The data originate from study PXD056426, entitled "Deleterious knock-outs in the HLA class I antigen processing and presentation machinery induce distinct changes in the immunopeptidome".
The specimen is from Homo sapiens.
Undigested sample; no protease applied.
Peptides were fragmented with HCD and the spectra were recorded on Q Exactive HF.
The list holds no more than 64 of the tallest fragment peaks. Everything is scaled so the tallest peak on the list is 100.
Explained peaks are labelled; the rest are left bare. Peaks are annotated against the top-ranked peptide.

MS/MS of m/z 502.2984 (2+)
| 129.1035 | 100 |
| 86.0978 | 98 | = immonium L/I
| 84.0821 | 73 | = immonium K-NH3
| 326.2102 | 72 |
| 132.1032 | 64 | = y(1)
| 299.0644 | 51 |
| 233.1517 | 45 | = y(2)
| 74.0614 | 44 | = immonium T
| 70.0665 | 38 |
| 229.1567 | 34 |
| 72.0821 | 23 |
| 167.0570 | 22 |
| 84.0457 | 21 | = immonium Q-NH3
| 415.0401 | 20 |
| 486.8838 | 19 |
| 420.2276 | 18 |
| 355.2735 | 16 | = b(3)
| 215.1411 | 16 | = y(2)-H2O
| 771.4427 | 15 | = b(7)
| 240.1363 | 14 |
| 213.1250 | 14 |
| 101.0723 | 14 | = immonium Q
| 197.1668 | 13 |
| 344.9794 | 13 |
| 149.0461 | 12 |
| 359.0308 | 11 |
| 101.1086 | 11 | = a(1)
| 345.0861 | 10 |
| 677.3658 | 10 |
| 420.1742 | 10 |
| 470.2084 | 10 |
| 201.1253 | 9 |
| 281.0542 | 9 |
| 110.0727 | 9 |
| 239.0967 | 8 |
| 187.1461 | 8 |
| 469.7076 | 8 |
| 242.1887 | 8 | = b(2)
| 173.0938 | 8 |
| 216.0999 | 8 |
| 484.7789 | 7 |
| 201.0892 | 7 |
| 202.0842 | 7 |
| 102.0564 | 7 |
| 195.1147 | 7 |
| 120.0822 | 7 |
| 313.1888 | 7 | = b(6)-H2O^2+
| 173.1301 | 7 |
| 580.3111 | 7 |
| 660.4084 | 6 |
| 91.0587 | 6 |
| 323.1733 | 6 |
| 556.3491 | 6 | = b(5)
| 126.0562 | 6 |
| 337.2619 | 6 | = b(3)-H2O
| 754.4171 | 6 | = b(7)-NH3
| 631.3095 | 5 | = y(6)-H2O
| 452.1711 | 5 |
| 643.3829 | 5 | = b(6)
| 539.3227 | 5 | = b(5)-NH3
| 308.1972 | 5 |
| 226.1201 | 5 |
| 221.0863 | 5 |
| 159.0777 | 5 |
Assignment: KLLSNSQTL (high, 99%)
Calculated mass: 1002.5710 Da | Precursor mass error: +11.2 ppm | Matched intensity: 40% | Bond coverage: 6 of 8 | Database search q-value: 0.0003 | Protein match: TIMELESS-interacting protein (TIPIN, Q9BVW5) | Residues: 217-225 | Species: Homo sapiens